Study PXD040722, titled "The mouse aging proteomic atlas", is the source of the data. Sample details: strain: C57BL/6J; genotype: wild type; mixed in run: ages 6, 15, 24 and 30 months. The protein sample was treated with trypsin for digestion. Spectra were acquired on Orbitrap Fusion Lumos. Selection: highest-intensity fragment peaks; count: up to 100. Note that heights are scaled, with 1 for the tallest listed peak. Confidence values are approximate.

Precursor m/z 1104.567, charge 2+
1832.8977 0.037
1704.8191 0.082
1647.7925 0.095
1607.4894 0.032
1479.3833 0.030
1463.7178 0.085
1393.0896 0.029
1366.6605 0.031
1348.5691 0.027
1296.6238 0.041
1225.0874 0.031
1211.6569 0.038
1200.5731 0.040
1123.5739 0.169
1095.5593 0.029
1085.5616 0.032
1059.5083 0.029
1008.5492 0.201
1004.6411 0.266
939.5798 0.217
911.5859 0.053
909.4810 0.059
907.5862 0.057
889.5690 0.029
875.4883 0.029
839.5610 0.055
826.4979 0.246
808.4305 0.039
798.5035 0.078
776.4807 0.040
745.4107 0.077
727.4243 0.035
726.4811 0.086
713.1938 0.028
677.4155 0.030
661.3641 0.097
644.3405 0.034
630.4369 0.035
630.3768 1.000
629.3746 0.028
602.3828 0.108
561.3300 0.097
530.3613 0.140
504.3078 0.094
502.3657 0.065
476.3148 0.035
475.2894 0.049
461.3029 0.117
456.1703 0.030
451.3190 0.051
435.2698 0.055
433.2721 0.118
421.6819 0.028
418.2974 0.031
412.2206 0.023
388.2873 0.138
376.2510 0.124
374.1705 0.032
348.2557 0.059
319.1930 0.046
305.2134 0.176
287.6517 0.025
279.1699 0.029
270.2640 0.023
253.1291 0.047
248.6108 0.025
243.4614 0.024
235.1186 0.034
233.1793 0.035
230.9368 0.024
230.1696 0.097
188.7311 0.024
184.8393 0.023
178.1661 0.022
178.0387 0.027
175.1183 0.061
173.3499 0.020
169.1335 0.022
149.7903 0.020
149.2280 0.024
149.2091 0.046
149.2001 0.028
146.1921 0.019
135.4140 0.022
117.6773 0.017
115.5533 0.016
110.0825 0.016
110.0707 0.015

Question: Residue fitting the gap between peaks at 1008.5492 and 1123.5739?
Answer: The separation is 115.0247, consistent with aspartate (D) at residue mass 115.0269.

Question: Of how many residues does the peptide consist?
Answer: Its length is 19 residues.

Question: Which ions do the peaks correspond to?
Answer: 175.1183 = y1 | 305.2134 = cleaved tag | 348.2557 = a1 | 374.1705 = internal-FPE | 376.2510 = b1 | 433.2721 = b2 | 435.2698 = y3 | 456.1703 = internal-PAGDD | 476.3148 = a3 | 504.3078 = b3 | 561.3300 = b4 | 644.3405 = y5-NH3 | 661.3641 = y5 | 745.4107 = b6 | 808.4305 = y6 | 909.4810 = y7 | 1008.5492 = y8 | 1085.5616 = b10 | 1095.5593 = prec-H2O^2+ | 1123.5739 = y9 | 1200.5731 = b11 | 1366.6605 = y12 | 1463.7178 = y13 | 1647.7925 = y15 | 1704.8191 = y16

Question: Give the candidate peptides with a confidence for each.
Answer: (tmtpro)-AGAGPSPAGDDVTFPEFLR 99%

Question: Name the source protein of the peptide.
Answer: Carbohydrate sulfotransferase 14 (Chst14, Q80V53), residues 247 to 265.

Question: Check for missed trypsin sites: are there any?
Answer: No, none.

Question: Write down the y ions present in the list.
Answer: y1, y3, y5, y6, y7, y8, y9, y12, y13, y15 and y16.

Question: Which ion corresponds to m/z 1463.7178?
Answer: m/z 1463.7178 is due to y13, that is, the last 13 residues (PAGDDVTFPEFLR), charge 1+.